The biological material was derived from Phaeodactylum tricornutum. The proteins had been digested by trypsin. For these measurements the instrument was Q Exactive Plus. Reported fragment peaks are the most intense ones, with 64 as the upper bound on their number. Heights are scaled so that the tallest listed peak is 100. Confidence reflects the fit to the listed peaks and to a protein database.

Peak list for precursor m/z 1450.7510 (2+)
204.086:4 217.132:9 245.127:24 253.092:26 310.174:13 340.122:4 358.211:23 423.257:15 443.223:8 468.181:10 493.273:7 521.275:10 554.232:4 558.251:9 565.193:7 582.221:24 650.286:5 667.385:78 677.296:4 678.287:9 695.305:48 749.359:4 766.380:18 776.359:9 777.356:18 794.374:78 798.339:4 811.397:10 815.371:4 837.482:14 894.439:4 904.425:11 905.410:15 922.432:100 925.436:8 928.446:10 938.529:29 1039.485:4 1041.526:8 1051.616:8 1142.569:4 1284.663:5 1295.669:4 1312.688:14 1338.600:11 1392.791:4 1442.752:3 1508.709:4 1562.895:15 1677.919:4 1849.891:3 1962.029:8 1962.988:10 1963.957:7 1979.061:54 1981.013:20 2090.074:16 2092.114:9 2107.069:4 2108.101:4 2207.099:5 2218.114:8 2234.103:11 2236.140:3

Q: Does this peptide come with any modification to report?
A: Negative.

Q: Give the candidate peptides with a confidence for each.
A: HDSQNLVQPGFDGLNNLITGLPFLYK (99%)

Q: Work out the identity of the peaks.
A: {"internal PF-CO": 217.132, "internal PF": 245.127, "b2": 253.092, "y2": 310.174, "b3": 340.122, "internal LPF": 358.211, "y3": 423.257, "internal SQNL": 443.223, "b4": 468.181, "internal PFLY": 521.275, "a5": 554.232, "b5-NH3": 565.193, "b5": 582.221, "y5": 667.385, "b6-H2O": 677.296, "b6-NH3": 678.287, "b6": 695.305, "a7": 766.380, "b7-H2O": 776.359, "b7-NH3": 777.356, "b7": 794.374, "y7": 837.482, "a8": 894.439, "b8-H2O": 904.425, "b8-NH3": 905.410, "b8": 922.432, "b17²⁺": 925.436, "y8": 938.529, "y9": 1051.616, "b12": 1338.600, "y12": 1392.791, "b14": 1508.709, "y14": 1562.895, "y15": 1677.919, "b17": 1849.891, "y18-NH3": 1962.029, "b18": 1962.988, "y18": 1979.061, "y19-NH3": 2090.074, "b21": 2234.103}

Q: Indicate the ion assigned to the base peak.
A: Identity of m/z 922.432: b8 - the first 8 residues (HDSQNLVQ), charge 1+.